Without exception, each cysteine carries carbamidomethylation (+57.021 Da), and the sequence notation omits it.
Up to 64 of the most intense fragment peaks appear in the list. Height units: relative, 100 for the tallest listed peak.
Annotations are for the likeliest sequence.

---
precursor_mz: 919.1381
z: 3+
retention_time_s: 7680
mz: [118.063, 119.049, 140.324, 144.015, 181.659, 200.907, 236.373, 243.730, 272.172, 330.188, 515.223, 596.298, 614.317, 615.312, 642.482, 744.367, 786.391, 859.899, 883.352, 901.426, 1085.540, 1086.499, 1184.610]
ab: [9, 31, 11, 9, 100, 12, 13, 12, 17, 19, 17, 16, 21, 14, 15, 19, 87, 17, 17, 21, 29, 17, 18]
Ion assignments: y2 +PR (272.172), y6 (786.391), y7 +D (901.426), y9 +LA (1085.540), y10 +V (1184.610), b6 (614.317), internal-PQAW(diox) (515.223), internal-PEQLF (615.312)
Peptide matches:
* NTVDLAITPEQLFEVLADPQAW(diox)PR (prob. 35%)
Precursor neutral mass: 2754.392 Da

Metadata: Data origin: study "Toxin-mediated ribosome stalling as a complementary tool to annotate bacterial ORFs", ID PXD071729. Sample: Mycobacterium tuberculosis H37Rv. Proteins were digested with trypsin. Recorded on Orbitrap Eclipse.